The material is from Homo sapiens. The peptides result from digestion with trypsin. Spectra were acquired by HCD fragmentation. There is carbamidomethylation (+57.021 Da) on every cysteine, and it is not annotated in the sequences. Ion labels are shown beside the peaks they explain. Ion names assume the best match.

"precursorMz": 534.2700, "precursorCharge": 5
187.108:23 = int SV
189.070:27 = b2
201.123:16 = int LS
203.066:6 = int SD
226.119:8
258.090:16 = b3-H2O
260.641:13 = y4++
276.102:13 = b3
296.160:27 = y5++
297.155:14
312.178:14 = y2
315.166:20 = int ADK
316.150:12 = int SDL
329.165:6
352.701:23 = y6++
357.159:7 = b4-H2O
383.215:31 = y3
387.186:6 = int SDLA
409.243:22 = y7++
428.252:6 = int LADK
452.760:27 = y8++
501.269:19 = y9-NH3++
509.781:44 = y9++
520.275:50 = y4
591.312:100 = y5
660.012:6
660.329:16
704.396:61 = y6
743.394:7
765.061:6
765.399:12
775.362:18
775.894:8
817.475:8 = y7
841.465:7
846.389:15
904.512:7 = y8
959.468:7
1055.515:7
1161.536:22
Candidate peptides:
  GMSVSDLADKLSTDDLNSLIAHAHR with an M+1 precursor [favoured]
  GMSVSDLADKLSTDDLN(+0.98)SLIAHAHR [outside chance]
A deamidated peptide is hard to tell from a heavier isotope of the unmodified one.
Protein: MICOS complex subunit MIC60 (IMMT, Q16891)
Location: 386-410
Species: Homo sapiens
Measured neutral mass: 2666.314 Da (M+1 peak)